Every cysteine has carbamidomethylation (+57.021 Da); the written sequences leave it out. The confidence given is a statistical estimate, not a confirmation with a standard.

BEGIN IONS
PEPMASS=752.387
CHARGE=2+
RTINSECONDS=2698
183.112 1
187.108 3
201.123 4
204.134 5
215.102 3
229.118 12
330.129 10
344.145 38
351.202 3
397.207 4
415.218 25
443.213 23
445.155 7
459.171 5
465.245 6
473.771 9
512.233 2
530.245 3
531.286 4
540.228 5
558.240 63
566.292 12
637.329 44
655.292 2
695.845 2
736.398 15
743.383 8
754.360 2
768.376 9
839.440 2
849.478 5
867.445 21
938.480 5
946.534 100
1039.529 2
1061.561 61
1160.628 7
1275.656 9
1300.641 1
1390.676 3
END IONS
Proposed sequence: LDDVDPLVATNFGK
Confidence: 0.99
Chemical formula: C67H106N16O23; Monoisotopic mass: 1502.7617 Da; Intensity explained: 97%; Residues whose order the peaks leave open: G13-K14
Matched peaks:
y_2: 204.13
y_3: 351.20
y_4: 465.25
y_5: 566.29
y_6: 637.33
y_7: 736.40
y_8: 849.48
y_9: 946.53
y_9^2: 473.77
y_10: 1061.56
y_10^2: 531.29
y_11: 1160.63
y_12: 1275.66
y_13: 1390.68
y_13^2: 695.85
b_2: 229.12
b_3: 344.15
b_4: 443.21
b_5: 558.24
b_6: 655.29
b_7: 768.38
b_8: 867.45
b_9: 938.48
b_10: 1039.53
b_12: 1300.64
y_2-NH3: 187.11
b_5-H2O: 540.23
a_2: 201.12
a_4: 415.22
a_5: 530.25
p-H2O^2: 743.38
int. DV: 215.10
int. DDV: 330.13
int. DDVD: 445.16

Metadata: Recorded for this sample: run type: standard. The data were collected using HCD fragmentation. Material: synthetic peptides.